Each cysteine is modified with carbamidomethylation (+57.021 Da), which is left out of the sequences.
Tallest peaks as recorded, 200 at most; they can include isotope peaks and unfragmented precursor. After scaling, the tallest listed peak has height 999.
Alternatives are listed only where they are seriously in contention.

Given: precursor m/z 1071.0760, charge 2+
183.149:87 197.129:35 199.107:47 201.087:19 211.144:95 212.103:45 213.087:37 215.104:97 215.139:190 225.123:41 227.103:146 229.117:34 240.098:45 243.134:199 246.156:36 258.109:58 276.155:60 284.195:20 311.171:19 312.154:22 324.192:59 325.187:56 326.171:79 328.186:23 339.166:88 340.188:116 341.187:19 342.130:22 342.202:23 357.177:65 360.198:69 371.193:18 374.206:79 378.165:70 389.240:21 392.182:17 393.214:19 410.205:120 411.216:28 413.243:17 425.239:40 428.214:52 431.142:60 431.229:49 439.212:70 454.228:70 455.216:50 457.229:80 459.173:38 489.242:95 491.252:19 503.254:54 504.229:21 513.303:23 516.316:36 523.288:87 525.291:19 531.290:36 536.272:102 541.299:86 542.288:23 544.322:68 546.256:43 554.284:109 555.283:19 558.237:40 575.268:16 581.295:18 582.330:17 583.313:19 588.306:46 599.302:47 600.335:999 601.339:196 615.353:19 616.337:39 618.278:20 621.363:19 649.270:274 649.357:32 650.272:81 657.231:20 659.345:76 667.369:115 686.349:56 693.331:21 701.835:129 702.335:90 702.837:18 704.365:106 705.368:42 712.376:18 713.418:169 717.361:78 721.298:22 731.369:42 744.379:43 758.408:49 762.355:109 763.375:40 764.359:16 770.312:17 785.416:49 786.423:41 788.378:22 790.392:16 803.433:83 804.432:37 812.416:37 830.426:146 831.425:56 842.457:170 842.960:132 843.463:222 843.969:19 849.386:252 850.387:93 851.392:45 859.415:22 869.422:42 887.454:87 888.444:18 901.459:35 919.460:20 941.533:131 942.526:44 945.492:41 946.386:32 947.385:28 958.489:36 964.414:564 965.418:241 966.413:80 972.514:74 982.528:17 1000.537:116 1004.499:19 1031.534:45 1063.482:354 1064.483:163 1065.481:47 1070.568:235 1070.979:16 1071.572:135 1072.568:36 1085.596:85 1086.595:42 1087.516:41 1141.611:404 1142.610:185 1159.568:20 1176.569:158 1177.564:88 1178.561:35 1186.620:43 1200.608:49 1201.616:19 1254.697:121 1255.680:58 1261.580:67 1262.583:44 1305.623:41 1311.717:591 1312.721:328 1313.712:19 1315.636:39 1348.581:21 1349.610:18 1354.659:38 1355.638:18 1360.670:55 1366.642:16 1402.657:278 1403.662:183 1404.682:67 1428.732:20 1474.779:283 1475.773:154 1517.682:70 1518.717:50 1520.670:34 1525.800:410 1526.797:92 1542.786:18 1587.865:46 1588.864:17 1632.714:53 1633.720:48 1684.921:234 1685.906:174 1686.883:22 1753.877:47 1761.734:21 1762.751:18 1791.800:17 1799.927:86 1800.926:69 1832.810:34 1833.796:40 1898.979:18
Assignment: EIVDPLYGIAEVEIPNIQ(+0.98)K
Estimated probability: 95%
Other possibilities: none close
Calculated mass: 2140.1304 Da
Share of listed intensity explained: 43%
Backbone bonds with an ion: 14 of 18
Protein match: Rho GTPase-activating protein 17 (ARHGAP17, Q68EM7)
Protein positions: 118-136
Protein's organism: Homo sapiens
Stretches of unproven order: E1-I2, A10-E11, P15-N16, Q18-K19
Interpreted peaks:
276.155 → y2 +Q(+0.98)K
389.240 → y3 +I
600.335 → y5 +PN
713.418 → y6 +I
842.457 → y7 +E
941.533 → y8 +V
1141.611 → y10 +AE
1254.697 → y11 +I
1311.717 → y12 +G
1474.779 → y13 +Y
1587.865 → y14 +L
1684.921 → y15 +P
1799.927 → y16 +D
243.134 → b2 +EI
342.202 → b3 +V
457.229 → b4 +D
554.284 → b5 +P
667.369 → b6 +L
830.426 → b7 +Y
887.454 → b8 +G
1000.537 → b9 +I
1200.608 → b11 +AE
1428.732 → b13 +VE
583.313 → y5-NH3
225.123 → b2-H2O
324.192 → b3-H2O
439.212 → b4-H2O
536.272 → b5-H2O
649.357 → b6-H2O
812.416 → b7-H2O
982.528 → b9-H2O
215.139 → a2
183.149 → int. PL-CO
201.087 → int. AE
211.144 → int. PL
212.103 → int. PN
213.087 → int. DP
215.104 → int. VD
229.117 → int. EV
312.154 → int. VDP
325.187 → int. IPN
326.171 → int. DPL
328.186 → int. IVD
340.188 → int. EIP
357.177 → int. NIQ(+0.98)
371.193 → int. GIAE
374.206 → int. PLY
413.243 → int. IAEV
425.239 → int. IVDP
431.229 → int. PLYG
454.228 → int. EIPN
615.353 → int. PLYGIA
555.283 → b5 13C
601.339 → y5 13C
831.425 → b7 13C
1142.610 → y10 13C
1201.616 → b11 13C
1312.721 → y12 13C
1475.773 → y13 13C
1588.864 → y14 13C
1800.926 → y16 13C

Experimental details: Origin (species): Homo sapiens. Sample details: run type: fraction series; material: cell lysate tryptic digest; method: 2D SCX-RP UHPLC-MS/MS, long gradients; fraction: SCX 10 mM salt step. Peptides were produced with trypsin as the protease. Fragmentation used: HCD.